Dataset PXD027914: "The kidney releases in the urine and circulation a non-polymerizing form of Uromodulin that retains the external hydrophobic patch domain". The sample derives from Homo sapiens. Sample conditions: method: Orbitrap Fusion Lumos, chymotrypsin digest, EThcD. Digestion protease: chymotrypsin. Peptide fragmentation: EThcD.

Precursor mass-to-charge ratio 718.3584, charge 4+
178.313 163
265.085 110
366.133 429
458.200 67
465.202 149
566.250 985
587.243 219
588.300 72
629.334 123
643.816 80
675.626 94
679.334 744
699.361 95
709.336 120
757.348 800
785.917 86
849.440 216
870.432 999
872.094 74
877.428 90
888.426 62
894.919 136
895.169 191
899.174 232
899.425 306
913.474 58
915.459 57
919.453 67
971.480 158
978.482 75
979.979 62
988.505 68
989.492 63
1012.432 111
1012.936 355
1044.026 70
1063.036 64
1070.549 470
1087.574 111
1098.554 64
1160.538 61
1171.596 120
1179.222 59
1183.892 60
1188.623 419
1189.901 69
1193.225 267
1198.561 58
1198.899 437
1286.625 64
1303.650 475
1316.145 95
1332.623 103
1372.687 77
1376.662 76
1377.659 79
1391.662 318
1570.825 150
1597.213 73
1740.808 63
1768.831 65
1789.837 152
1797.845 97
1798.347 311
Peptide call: [Gln->pyro-Glu]-QLEEERKRAQEEAERLEADRM[Oxidation]AAL
How sure: 0.90
Alternatives: none in contention
Monoisotopic mass: 2869.3988 Da; Mass error: +2.0 ppm; Matched intensity: 7%; Cleavages seen: 9 of 23; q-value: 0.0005; Taxon: Homo sapiens; Residues the ladder does not order: Q1-L2, E3-R6, R8-E11, E12-R15, L16-E17, D19-M21
Assigned peaks: 465.20 = b4-H2O, 699.36 = c11 2+, 872.09 = c21 3+, 877.43 = z22 3+, 913.47 = c7, 919.45 = c23 3+, 979.98 = z17 2+, 989.49 = z9, 1044.03 = z18 2+, 1063.04 = c17 2+, 1098.55 = c18 2+